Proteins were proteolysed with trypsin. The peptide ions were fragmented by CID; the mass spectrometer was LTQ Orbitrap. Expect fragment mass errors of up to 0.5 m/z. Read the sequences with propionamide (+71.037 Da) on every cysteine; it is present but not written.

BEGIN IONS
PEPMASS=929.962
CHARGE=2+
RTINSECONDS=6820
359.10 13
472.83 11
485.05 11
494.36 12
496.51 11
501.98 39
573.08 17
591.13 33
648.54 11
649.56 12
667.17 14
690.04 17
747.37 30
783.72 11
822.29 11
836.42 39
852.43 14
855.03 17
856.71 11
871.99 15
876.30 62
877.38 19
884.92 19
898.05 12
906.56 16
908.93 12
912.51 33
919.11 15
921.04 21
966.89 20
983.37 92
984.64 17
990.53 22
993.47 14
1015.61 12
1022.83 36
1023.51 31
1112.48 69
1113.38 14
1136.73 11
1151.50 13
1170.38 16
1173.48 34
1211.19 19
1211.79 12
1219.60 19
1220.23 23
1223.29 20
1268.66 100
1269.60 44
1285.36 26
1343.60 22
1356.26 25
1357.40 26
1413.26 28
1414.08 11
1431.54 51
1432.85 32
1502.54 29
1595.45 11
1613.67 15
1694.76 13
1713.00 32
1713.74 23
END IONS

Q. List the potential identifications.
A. GVAEAYGVEFFDAGTVVK, 99%

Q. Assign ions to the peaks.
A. 836.42 -> y(8), 983.37 -> y(9), 1112.48 -> y(10), 1268.66 -> y(12), 1431.54 -> y(13), 1502.54 -> y(14), 591.13 -> b(6), 747.37 -> b(8), 876.30 -> b(9), 1023.51 -> b(10), 1170.38 -> b(11), 1285.36 -> b(12), 1613.67 -> b(16), 573.08 -> b(6)-H2O, 1694.76 -> b(17)-H2O, 921.04 -> p-H2O(2+), 877.38 -> b(9) iso1, 1113.38 -> y(10) iso1, 1269.60 -> y(12) iso1

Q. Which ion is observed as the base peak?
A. The annotation at m/z 1268.66 is y(12), which stands for the last 12 residues (GVEFFDAGTVVK), charge 1+.

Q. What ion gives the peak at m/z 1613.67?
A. m/z 1613.67 is labelled b(16), which refers to the first 16 residues (GVAEAYGVEFFDAGTV), charge 1+.